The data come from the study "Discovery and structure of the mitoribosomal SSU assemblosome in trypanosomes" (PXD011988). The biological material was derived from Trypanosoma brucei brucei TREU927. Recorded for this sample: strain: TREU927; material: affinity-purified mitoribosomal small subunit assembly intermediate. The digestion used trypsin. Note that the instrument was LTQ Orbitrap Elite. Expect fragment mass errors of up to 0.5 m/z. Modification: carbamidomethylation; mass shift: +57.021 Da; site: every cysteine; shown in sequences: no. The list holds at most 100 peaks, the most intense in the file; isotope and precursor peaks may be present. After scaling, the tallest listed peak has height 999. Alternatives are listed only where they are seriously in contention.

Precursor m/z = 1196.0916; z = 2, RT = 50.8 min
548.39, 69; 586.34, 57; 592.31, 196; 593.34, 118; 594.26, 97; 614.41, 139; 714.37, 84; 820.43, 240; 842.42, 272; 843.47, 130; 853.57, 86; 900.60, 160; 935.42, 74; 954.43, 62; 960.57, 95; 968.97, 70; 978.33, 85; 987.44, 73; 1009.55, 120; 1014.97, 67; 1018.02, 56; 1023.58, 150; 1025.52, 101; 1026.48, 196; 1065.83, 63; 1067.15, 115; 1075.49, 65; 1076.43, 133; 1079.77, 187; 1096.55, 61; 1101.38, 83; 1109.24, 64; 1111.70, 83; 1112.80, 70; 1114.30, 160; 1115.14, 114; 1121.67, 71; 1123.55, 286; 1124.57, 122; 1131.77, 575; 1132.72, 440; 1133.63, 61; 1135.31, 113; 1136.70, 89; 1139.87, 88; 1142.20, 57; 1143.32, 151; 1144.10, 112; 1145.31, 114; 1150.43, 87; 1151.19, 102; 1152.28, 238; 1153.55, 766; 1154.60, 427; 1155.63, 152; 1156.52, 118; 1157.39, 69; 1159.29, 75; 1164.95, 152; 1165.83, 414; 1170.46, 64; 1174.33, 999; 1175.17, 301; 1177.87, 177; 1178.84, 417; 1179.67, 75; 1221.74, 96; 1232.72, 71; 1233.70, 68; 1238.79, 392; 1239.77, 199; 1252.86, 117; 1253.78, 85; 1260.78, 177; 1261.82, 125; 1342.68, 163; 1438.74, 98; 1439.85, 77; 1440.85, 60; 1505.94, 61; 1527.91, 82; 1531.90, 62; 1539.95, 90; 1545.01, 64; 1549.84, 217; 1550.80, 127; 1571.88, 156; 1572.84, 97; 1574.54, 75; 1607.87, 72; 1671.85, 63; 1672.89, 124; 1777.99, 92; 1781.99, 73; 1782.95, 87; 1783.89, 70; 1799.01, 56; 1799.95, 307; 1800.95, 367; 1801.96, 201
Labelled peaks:
mz,ion
842.42,y7+
1153.55,y10+
1438.74,y12+
1799.95,y15+
900.60,y15++
968.97,y16++
1075.49,y18++
1139.87,y19++
592.31,b5+
1238.79,b10+
1549.84,b13+
1781.99,y15-H2O+
935.42,b8-H2O+
1121.67,b9-H2O+
1531.90,b13-H2O+
1111.70,a9+
843.47,y7+ isotope
1154.60,y10+ isotope
1239.77,b10+ isotope
1439.85,y12+ isotope
1550.80,b13+ isotope
1800.95,y15+ isotope
Call: LQVNHPYTWVPTLPESCLSK and a sodium ion in place of a proton (+21.982 Da), position not fixed by the fragments
Reliability: good
Alternative assignments: none in contention
From protein: RESC1/2 CYTH-like domain-containing protein (Tb07.22O10.680, Q57XL7) | Species: Trypanosoma brucei | Observed mass: 2390.169 Da